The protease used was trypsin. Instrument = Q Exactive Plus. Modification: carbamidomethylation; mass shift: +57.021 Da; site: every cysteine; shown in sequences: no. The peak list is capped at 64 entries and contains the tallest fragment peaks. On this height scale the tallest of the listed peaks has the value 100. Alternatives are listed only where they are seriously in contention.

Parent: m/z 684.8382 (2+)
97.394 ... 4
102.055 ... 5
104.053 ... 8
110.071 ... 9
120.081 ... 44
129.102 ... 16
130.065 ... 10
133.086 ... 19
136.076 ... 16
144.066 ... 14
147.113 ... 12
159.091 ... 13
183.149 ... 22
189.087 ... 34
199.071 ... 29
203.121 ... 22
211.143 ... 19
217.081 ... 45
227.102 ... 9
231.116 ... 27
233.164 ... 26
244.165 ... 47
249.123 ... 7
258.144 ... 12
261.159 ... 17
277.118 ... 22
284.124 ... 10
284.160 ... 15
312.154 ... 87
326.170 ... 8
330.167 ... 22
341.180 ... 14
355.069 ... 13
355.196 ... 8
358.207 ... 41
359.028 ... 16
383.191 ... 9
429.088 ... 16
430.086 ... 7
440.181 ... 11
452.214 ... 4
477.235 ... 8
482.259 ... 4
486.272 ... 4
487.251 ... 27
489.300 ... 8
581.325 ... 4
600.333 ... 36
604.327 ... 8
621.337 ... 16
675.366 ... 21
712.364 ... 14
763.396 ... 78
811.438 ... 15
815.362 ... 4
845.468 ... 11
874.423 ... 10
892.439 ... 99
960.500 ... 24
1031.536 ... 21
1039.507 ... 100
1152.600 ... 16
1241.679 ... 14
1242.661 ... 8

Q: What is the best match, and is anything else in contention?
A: DTLFEYLENPK
Probability correct: 99%
Competing matches: none in contention

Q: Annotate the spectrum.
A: y(8) 1039.507 | y(7) 892.439 | b(3)-H2O 312.154 | y(6) 763.396 | y(2) 244.165 | b(2) 217.081 | imm(F) 120.081 | y(3) 358.207 | y(5) 600.333 | a(2) 189.087 | b(2)-H2O 199.071 | y(4) 487.251 | internal LF-CO 233.164 | b(3) 330.167 | internal FE 277.118 | internal LF 261.159 | y(1)-H2O 129.102 | y(9) 1152.600 | imm(Y) 136.076 | y(3)-NH3 341.180 | y(1) 147.113 | internal FEY 440.181 | y(7)-H2O 874.423 | b(4) 477.235 | internal FE-CO 249.123 | imm(E) 102.055

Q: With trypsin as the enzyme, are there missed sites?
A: None present.